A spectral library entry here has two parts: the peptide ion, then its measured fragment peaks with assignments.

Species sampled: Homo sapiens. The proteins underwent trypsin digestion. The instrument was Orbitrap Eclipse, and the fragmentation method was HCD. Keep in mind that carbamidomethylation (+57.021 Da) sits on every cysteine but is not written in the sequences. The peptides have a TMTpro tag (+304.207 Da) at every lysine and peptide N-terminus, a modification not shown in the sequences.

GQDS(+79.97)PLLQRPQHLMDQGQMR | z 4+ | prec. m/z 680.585
110.071 52 immonium H
175.118 23 y1
181.616 9
183.148 9
254.113 12
306.158 11 y2
337.674 10
362.235 22 b1
363.198 13
363.690 23
372.203 100
379.262 11
386.201 32
428.745 13
442.743 11
490.294 37 b2
491.238 21 y4
539.304 14
539.638 20
548.636 9
548.970 16
602.270 19 y5-NH3
605.321 20 b3
619.297 87 y5
619.340 8
641.866 9
656.339 15
668.687 8
674.342 65 b4-H3PO4
692.353 8
732.424 12
734.323 51 y6
739.923 22
748.863 8 y12++
749.363 8 y12++ M+1
753.920 59 b11-H3PO4++
754.421 70 b11-H3PO4++ M+1
771.395 9 b5-H3PO4
802.908 11 b11++
803.409 14 b11++ M+1
804.383 12 y13-NH3++
808.452 16
808.953 20
812.892 24 y13++
813.393 35 y13++ M+1
822.449 24 b12-H3PO4++
822.950 37 b12-H3PO4++ M+1
823.430 36
860.922 8 y14-NH3++
861.421 12 y14-NH3++ M+1
865.363 73 y7
869.433 51 y14++
869.935 88 y14++ M+1
884.478 10 b6-H3PO4
917.964 8
925.976 18 y15++
926.477 43
974.501 10 y16++
975.002 22 y16++ M+1
978.447 28 y8
1067.026 23
1119.569 8
1159.566 8
1340.617 13 y11
Confidence: 99%

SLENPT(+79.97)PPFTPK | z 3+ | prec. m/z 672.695
120.081 12 immonium F
153.102 4
181.097 27
181.615 8
209.092 12
217.133 9 internal PF-CO
230.170 7
233.180 3
245.128 8 internal PF
250.155 7
274.690 12 y2++
278.149 8
295.140 4
305.214 10 whole tag
314.186 4
342.181 5 internal PPF
346.176 7 internal PFT
351.708 4
360.222 6
388.288 5
392.246 18 b1
401.740 4
415.233 4
425.218 7
430.251 5
443.228 7 internal PPFT
443.259 4
447.274 5 y5++
451.320 25 y1
456.243 7
468.278 8
477.335 4 a2
486.795 6 y6-H2O++
490.772 16
495.800 43 y6++
499.285 16
504.769 4
505.330 18 b2
508.341 10
547.370 4
548.372 100 y2
606.378 6 a3
621.346 4
622.384 8
628.308 16
631.409 4 y3-H2O
634.372 40 b3
649.419 22 y3
651.399 7
703.393 5
719.436 6
720.420 10 a4
730.404 4 b4-H2O
731.389 8 b4-NH3
748.415 64 b4
775.375 9
796.488 8 y4
875.439 5
893.539 25 y5
903.433 18
911.477 5
928.504 30 b6-H3PO4
990.592 9 y6
1016.517 4
Confidence: 99%